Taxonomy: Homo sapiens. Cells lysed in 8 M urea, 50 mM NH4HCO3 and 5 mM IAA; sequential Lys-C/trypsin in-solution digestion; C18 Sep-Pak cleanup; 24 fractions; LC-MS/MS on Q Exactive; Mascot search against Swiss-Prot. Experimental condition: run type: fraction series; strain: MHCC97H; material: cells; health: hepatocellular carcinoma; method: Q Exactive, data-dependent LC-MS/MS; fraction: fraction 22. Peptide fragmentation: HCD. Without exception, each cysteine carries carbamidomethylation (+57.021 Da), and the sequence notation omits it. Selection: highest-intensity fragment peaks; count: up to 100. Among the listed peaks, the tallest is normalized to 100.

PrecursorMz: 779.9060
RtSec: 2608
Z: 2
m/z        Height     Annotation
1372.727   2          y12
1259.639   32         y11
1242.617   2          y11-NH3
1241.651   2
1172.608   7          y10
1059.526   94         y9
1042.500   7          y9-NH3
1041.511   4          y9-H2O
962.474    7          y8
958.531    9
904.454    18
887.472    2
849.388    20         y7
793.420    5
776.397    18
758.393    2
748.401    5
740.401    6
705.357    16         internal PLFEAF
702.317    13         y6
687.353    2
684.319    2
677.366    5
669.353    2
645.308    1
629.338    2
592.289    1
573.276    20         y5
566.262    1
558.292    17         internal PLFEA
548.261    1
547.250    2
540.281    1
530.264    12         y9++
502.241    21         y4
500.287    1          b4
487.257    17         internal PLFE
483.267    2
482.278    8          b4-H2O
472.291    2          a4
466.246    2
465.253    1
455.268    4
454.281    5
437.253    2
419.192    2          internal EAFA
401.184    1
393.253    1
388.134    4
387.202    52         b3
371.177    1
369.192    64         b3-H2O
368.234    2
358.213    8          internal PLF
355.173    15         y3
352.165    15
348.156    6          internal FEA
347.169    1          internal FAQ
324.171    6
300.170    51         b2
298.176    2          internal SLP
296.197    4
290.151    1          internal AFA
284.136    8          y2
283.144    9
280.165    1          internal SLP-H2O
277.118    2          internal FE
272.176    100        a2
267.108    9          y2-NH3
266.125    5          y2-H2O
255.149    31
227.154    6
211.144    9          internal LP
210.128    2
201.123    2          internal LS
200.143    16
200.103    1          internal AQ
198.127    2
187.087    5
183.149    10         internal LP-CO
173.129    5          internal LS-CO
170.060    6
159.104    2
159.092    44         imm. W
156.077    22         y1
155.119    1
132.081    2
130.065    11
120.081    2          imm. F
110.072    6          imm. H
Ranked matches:
* WLSLPLFEAFAQH (almost certain)
Mods: none; Elemental formula: C77H107N17O18; Intensity explained: 76%; Protein match: FAST kinase domain-containing protein 4 (TBRG4, Q969Z0)